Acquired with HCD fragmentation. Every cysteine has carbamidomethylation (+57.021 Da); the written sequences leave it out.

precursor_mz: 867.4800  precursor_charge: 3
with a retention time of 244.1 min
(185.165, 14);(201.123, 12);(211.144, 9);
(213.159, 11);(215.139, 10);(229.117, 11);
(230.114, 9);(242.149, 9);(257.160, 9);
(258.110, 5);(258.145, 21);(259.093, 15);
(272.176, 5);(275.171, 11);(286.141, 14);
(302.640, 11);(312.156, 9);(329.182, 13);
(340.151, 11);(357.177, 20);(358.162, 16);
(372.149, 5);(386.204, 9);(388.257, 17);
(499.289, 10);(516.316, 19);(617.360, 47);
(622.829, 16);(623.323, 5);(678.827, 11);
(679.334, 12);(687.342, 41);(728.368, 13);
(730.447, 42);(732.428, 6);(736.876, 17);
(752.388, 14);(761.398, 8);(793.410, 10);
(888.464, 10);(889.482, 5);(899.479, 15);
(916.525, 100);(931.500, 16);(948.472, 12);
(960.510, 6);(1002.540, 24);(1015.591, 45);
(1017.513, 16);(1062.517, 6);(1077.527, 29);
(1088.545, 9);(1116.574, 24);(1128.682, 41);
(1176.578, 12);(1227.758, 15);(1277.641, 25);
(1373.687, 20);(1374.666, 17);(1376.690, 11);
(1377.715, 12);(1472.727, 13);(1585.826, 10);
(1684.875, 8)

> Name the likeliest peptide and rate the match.
N(+0.98)GLAGPLHGLANQEVLVWLTQLQK (very high)

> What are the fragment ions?
internal VL-CO 185.165
internal EV-CO 201.123
internal PL 211.144
internal VL 213.159
internal LT 215.139
internal EV 229.117
internal TQ 230.114
internal QL 242.149
y2-H2O 257.160
internal QE 258.110
a3 258.145
y2 275.171
b3 286.141
a4 329.182
b4-NH3 340.151
b4 357.177
internal NQE 372.149
y3 388.257
y4-NH3 499.289
y4 516.316
y5 617.360
b13²⁺ 622.829
b14-NH3²⁺ 678.827
b14-NH3²⁺ isotope 679.334
b14²⁺ 687.342
b15-NH3²⁺ 728.368
y6 730.447
b15²⁺ 736.876
b8 761.398
b16²⁺ 793.410
y7 916.525
b10 931.500
b11 1002.540
y8 1015.591
b12 1116.574
y9 1128.682
y10 1227.758
b14 1373.687
b15 1472.727
b16 1585.826
b17 1684.875

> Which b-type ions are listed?
b3, b4, b8, b10, b11, b12, b13, b14, b15, b16 and b17.

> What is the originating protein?
Citrate synthase, mitochondrial (CS, O75390), residues 294 to 317.

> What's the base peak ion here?
The ion observed at m/z 916.525 is y7. It represents the last 7 residues (WLTQLQK), charge 1+.